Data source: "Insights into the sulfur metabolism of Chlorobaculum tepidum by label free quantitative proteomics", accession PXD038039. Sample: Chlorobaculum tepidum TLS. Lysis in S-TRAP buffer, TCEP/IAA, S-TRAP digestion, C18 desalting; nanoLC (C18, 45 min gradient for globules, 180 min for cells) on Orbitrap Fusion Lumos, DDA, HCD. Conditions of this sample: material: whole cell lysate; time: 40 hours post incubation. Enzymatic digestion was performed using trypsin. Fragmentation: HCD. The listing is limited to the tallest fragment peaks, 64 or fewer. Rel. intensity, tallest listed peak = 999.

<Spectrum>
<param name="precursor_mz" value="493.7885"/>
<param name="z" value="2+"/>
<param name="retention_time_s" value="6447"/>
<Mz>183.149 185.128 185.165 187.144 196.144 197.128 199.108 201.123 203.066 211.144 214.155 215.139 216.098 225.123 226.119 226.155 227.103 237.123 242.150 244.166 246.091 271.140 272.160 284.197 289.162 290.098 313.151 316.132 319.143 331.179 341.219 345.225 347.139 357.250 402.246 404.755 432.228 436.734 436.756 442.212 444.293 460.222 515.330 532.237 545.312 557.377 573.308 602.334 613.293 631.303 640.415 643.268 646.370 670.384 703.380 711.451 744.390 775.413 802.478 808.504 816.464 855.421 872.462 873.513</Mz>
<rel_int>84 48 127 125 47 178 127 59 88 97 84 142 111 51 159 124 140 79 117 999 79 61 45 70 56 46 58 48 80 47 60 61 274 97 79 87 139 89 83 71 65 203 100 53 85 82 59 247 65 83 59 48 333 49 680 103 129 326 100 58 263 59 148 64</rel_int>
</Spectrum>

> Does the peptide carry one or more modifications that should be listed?
No, nothing to report.

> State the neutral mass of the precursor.
With 1.00728 as the proton mass, (m/z − 1.00728) × 2 = 985.562 Da.

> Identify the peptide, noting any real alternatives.
GIITGGMIPK
Chance of being right: 99%

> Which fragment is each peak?
m/z 216.098: TGG internal
m/z 226.155: y2-H2O
m/z 244.166: y2
m/z 246.091: GGM internal
m/z 272.160: ITG internal
m/z 284.197: b3
m/z 347.139: TGGM internal
m/z 357.250: y3
m/z 545.312: y5
m/z 602.334: y6
m/z 703.380: y7
m/z 816.464: y8
Probably co-isolated: LPEMLLNR (2+), giving b2 211.144, y2 289.162, y3 402.246, y4 515.330, y5 646.370, y6 775.413, y7 872.462